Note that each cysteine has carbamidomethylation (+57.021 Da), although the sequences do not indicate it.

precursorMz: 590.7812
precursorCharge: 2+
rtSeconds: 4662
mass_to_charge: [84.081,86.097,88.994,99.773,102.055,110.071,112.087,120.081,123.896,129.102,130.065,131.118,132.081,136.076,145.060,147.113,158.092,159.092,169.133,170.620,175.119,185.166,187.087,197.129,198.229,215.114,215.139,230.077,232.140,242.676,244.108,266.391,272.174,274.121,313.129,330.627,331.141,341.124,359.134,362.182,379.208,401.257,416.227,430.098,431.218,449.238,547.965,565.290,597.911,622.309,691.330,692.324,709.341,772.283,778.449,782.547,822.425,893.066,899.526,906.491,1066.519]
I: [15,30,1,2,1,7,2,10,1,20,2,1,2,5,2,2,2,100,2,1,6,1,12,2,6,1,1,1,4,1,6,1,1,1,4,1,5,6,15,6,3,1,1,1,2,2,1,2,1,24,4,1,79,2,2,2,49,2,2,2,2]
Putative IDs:
- DGWLSGWFGR, probability 99%
Modifications: none
Molecular formula: C56H73N15O14
Monoisotopic mass: 1179.5461 Da
Precursor mass error: +1.4 ppm
Intensity explained: 75%
Bond coverage: 7 of 9
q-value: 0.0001
Protein: Rgpr-related (A0A3Q0KKE7)
Protein positions: 1370-1379
Observed mass: 1179.548 Da
Order not fixed by the main ion series: D1-W3
Fragment matches: 86.097 Imm-L/I, 112.087 Imm-R-NH3, 120.081 Imm-F, 145.060 a2, 158.092 y1-NH3, 159.092 Imm-W, 175.119 y1, 215.114 y2-NH3, 232.140 y2, 244.108 internal GW, 331.141 a3, 341.124 b3-H2O, 359.134 b3, 362.182 y3-NH3, 379.208 y3, 565.290 y4, 622.309 y5, 691.330 y6-H2O, 709.341 y6, 822.425 y7

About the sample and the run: Sample origin: Schistosoma mansoni. Recorded for this sample: material: esophageal fragment; time: adult, 45 days after mouse infection. Protein digestion was performed with trypsin.